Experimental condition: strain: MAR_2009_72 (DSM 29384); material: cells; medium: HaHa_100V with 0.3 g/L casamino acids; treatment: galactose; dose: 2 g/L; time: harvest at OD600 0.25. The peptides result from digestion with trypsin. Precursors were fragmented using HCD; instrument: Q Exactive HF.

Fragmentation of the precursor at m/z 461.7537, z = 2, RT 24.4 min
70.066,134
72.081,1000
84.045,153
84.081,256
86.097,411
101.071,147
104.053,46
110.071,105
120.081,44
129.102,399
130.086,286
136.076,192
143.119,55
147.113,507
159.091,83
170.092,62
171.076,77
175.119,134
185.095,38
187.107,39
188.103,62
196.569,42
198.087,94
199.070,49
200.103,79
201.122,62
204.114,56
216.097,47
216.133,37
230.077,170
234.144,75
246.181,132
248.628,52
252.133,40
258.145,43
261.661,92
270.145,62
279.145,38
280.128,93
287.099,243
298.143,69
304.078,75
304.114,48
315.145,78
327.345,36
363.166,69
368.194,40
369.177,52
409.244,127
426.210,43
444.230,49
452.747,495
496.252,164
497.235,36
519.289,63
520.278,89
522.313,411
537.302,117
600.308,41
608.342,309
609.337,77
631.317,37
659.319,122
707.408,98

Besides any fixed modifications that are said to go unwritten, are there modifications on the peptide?
No, nothing to report.

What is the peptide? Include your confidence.
QSVAQYVK
Conf.: high, 99%

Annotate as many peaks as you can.
72.081 = Imm-V | 84.045 = Imm-Q-NH3 | 84.081 = Imm-K-NH3 | 101.071 = a1 | 129.102 = y1-H2O | 130.086 = y1-NH3 | 136.076 = Imm-Y | 147.113 = y1 | 187.107 = int(SV) | 188.103 = a2 | 198.087 = b2-H2O | 199.070 = b2-NH3 | 200.103 = int(AQ) | 216.097 = b2 | 246.181 = y2 | 258.145 = int(SVA) | 363.166 = int(AQY) | 368.194 = b4-H2O | 369.177 = b4-NH3 | 409.244 = y3 | 452.747 = prec-H2O^2 | 496.252 = b5-H2O | 497.235 = b5-NH3 | 519.289 = y4-H2O | 520.278 = y4-NH3 | 537.302 = y4 | 608.342 = y5 | 659.319 = b6-H2O | 707.408 = y6